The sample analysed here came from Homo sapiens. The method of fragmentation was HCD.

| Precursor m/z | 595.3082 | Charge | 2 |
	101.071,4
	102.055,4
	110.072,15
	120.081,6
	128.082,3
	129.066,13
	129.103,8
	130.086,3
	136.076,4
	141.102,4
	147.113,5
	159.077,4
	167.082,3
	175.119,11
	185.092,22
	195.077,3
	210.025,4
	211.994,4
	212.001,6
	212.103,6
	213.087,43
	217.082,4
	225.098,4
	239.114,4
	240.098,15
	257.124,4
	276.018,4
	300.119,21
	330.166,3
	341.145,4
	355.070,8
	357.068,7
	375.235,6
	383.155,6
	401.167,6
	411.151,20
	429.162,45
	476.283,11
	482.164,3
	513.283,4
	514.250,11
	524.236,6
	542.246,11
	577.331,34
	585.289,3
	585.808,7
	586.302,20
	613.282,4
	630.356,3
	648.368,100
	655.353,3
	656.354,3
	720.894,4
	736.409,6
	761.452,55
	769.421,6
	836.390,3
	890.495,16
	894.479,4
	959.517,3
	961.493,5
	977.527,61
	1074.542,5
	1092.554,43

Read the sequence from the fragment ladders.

Precursor m/z = 595.3082, charge = 2+, neutral mass = 1188.602 Da.

Starting from water plus a proton (19.018), the y series reads from the C-terminus:
y1 175.119: +156.101 = R
y3 375.235: +200.116 = a mass that would fit L/I + S, or T + V
y4 476.283: +101.048 = T
y5 577.331: +101.048 = T
y6 648.368: +71.037 = A
y7 761.452: +113.084 = L/I
y8 890.495: +129.043 = E
y9 977.527: +87.032 = S
y10 1092.554: +115.027 = D
Spacing between the final y ion and MH+: 97.06 = P

Here is the b series, read from the N-terminus and starting from a proton (1.007):
b2 213.087: +212.080 = a mass that would fit D + P
b3 300.119: +87.032 = S
b4 429.162: +129.043 = E
b5 542.246: +113.084 = L/I
b6 613.282: +71.036 = A

That gives PDSELATT<200.116>R; these steps do not settle the rest. Leu and Ile weigh the same, so both are written L.

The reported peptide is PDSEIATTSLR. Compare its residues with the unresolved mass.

200.116 Da is SL, whose residues add up to 200.116.
Total: 1188.599 Da calculated, 1188.602 Da from the precursor.

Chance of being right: 0.99
Explained peaks:
y1	175.12
y3	375.24
y4	476.28
y5	577.33
y6	648.37
y7	761.45
y8	890.50
y9	977.53
y10	1092.55
b2	213.09
b3	300.12
b4	429.16
b5	542.25
b6	613.28
y6-H2O	630.36
y9-H2O	959.52
y10-H2O	1074.54
b2-H2O	195.08
b4-H2O	411.15
b5-H2O	524.24
a2	185.09
a4	401.17
a5	514.25
a6	585.29
precursor-H2O++	586.30
internal SE	217.08
internal SEI	330.17
immonium E	102.06